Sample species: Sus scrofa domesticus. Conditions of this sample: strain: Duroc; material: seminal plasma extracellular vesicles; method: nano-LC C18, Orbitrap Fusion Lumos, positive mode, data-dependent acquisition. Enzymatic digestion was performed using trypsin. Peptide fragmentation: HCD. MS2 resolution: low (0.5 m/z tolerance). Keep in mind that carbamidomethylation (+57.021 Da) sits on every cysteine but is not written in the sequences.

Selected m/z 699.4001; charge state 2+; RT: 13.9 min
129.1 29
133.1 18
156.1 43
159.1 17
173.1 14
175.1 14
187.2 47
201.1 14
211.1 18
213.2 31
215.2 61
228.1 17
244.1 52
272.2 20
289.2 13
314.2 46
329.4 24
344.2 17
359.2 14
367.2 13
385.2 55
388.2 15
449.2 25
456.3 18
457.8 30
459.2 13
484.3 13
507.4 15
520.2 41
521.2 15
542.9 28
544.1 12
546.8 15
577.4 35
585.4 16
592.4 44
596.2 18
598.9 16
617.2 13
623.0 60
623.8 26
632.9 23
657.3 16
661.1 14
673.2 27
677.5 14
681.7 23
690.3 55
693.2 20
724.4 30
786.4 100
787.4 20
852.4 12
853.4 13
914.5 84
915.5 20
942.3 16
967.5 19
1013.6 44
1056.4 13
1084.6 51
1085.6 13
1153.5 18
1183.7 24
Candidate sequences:
1) TLVAVKGNQQSPR - 0.99
PTMs: none | Theoretical neutral mass: 1396.7787 Da | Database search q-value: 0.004 | Cleavage: one end was not made by the enzyme | Stretches of unproven order: T1-L2, G7-Q10
Marked peaks:
129.1 29 ?
133.1 18 ?
156.1 43 ?
159.1 17 ?
173.1 14 ?
175.1 14 y1
187.2 47 a2
201.1 14 ?
211.1 18 ?
213.2 31 ?
215.2 61 b2
228.1 17 ?
244.1 52 ?
272.2 20 y2
289.2 13 ?
314.2 46 b3
329.4 24 ?
344.2 17 ?
359.2 14 y3
367.2 13 b4-H2O
385.2 55 b4
388.2 15 ?
449.2 25 ?
456.3 18 a5 or b9++
457.8 30 y8++
459.2 13 ?
484.3 13 b5
507.4 15 y9++
520.2 41 b10++
521.2 15 ?
542.9 28 y10++
544.1 12 ?
546.8 15 ?
577.4 35 ?
585.4 16 ?
592.4 44 y11++
596.2 18 ?
598.9 16 ?
617.2 13 ?
623.0 60 ?
623.8 26 ?
632.9 23 ?
657.3 16 ?
661.1 14 ?
673.2 27 ?
677.5 14 ?
681.7 23 ?
690.3 55 precursor-H2O++
693.2 20 ?
724.4 30 ?
786.4 100 y7
787.4 20 y7 isotope
852.4 12 ?
853.4 13 ?
914.5 84 y8
915.5 20 y8 isotope
942.3 16 ?
967.5 19 ?
1013.6 44 y9
1056.4 13 ?
1084.6 51 y10
1085.6 13 y10 isotope
1153.5 18 ?
1183.7 24 y11